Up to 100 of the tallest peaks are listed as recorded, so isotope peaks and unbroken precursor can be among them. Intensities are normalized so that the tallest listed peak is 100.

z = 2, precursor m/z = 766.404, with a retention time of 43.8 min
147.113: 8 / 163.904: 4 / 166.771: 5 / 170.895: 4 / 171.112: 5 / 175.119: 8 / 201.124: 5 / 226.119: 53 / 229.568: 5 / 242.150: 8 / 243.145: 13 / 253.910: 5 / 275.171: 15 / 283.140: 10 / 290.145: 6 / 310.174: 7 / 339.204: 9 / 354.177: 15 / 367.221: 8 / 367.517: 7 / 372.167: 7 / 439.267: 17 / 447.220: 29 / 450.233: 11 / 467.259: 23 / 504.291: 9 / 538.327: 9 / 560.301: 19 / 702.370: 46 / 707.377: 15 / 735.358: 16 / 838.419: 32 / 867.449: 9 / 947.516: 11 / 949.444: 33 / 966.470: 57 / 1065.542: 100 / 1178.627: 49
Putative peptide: AGPQLVQMFIGDGAK
Est. probability: 99%
Runners-up: none found
Intensity explained: 81%
Cleavages seen: 11 of 14
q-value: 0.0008
Observed mass: 1530.793 Da
Peptide ends: one end was not made by the enzyme
Ion assignments:
y1	147.113
int IG	171.112
y2-17	201.124
b3	226.119
int QL	242.150
y3	275.171
int GPQ	283.140
int PQL	339.204
b4	354.177
a5	439.267
y5	447.220
b5-17	450.233
b5	467.259
y6	560.301
y13^2+	702.370
y7	707.377
y8	838.419
y9-17	949.444
y9	966.470
y10	1065.542
y11	1178.627

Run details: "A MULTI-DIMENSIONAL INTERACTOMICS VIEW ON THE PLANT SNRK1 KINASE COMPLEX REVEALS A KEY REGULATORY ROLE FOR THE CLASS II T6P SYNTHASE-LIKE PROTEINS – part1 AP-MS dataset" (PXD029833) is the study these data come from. The sample is from Arabidopsis thaliana. Proteolysis was carried out with trypsin.